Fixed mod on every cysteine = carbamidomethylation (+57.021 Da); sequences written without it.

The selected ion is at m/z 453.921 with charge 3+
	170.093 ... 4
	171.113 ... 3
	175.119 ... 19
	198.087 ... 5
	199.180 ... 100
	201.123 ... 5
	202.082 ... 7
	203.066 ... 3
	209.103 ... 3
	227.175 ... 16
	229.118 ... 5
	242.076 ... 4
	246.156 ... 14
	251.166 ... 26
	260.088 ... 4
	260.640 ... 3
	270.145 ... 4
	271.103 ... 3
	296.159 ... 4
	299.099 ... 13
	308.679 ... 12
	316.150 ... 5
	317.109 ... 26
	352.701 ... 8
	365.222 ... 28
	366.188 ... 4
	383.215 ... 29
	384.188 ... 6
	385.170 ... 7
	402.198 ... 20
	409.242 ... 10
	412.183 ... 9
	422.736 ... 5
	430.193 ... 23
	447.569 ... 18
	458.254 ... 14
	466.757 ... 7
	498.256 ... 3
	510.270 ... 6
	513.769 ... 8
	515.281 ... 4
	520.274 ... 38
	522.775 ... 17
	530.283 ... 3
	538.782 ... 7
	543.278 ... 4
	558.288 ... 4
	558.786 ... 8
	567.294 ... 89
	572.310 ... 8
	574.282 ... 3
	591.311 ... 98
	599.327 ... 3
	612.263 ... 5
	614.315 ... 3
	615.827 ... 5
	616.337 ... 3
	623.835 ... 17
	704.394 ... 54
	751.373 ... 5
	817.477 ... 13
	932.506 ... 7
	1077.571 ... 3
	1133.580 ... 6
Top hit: IIGGSDLIAHHAR
Confidence: 0.99
Formula: C59H98N20O17; Share of listed intensity explained: 71%; Precursor neutral mass: 1358.741 Da; Peptide ends: one end was not made by the enzyme; Order not fixed by the main ion series: none
Fragment matches: 199.180 (a2+); 591.311 (y5+); 567.294 (y11++); 704.394 (y6+); 520.274 (y4+); 383.215 (y3+); 317.109 (internal GGSD); 175.119 (y1+); 623.835 (y12++); 227.175 (b2+); 246.156 (y2+); 817.477 (y7+); 409.242 (y7++); 558.786 (y11-NH3++); 352.701 (y6++); 466.757 (y8++); 538.782 (y10++); 932.506 (y8+); 202.082 (internal GGS); 510.270 (y9++); 1133.580 (y11+); 201.123 (internal DL-CO); 229.118 (internal DL); 316.150 (internal SDL); 558.288 (y11-H2O++); 260.088 (internal GSD); 296.159 (y5++); 366.188 (y3-NH3+); 543.278 (b6+); 242.076 (internal GSD-H2O); 515.281 (a6+); 260.640 (y4++); 171.113 (internal IG); 574.282 (y5-NH3+); 203.066 (internal SD); 209.103 (internal AH)

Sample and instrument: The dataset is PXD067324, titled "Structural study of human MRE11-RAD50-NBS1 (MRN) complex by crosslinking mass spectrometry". The sample was taken from Homo sapiens. Conditions of this sample: material: purified recombinant MRN complex with ATM and DNA; strain: Expi293F (expression host); treatment: BS3 crosslinking with 80 bp dsDNA, ATP and ATM; extract: in-gel trypsin digest. Protease used: trypsin. Instrument: Orbitrap Exploris 480. Fragment m/z values are singly charged equivalents where a charge could be assigned, and as recorded otherwise.